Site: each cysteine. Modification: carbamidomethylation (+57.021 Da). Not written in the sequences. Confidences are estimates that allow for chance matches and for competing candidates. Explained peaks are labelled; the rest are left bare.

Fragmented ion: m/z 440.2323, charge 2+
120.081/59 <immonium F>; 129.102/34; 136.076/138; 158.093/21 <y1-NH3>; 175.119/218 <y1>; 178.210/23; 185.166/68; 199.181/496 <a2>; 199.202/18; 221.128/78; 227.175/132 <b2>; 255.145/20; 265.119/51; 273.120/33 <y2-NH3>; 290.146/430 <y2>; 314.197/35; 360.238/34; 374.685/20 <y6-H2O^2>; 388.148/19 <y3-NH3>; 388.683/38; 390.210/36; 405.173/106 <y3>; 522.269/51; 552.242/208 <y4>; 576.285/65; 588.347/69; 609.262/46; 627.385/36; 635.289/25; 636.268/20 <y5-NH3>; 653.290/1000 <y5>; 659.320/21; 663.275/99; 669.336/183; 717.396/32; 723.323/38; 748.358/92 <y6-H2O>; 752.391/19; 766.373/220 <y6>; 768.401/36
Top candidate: LLTFDDR - confident
Calculated monoisotopic mass: 878.4498 Da
Bonds covered: 6 of 6
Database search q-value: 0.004
Order not shown by the fragments: none

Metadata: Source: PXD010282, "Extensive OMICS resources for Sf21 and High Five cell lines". The study covers Spodoptera frugiperda and Trichoplusia ni. Experimental condition: strain: High Five; material: cells; extract: tryptic peptides, high pH reversed-phase prefractionated; method: MaxQuant Andromeda peak list, HCD FTMS. Protease used: trypsin. Fragment m/z values are singly charged equivalents where a charge could be assigned, and as recorded otherwise.